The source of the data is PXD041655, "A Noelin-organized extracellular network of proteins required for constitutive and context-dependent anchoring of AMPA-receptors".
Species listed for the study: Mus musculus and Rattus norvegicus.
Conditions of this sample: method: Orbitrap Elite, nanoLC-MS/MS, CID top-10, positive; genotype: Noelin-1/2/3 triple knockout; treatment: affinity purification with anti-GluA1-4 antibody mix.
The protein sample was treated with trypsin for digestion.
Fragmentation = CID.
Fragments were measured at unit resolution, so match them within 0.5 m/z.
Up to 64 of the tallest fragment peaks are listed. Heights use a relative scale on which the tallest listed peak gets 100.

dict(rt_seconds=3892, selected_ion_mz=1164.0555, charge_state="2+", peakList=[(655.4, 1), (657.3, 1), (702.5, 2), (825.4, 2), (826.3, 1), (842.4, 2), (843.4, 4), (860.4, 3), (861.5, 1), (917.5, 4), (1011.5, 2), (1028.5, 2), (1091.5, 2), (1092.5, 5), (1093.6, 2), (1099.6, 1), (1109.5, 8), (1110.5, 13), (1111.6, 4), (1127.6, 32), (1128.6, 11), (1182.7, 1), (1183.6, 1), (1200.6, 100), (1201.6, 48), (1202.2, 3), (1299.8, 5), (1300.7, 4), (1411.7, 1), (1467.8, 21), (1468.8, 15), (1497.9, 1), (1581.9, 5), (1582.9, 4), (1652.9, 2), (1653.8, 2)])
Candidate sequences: {"GSAGDC[Propionamide]LANPAVPWSQGIDIER": "less likely, 35%"}
Measured neutral mass: 2326.096 Da
Annotated peaks: {"702.5": "y6", "917.5": "y8", "1200.6": "y10", "1299.8": "y11", "1467.8": "y13", "1581.9": "y14", "1652.9": "y15", "860.4": "b9", "1028.5": "b11", "1127.6": "b12", "1182.7": "y10-18", "1183.6": "y10-17", "657.3": "b7-18", "842.4": "b9-18", "843.4": "b9-17", "1109.5": "b12-18", "1110.5": "b12-17", "861.5": "b9 isotope", "1111.6": "b12-17 isotope", "1128.6": "b12 isotope", "1201.6": "y10 isotope", "1300.7": "y11 isotope", "1468.8": "y13 isotope", "1582.9": "y14 isotope", "1653.8": "y15 isotope"}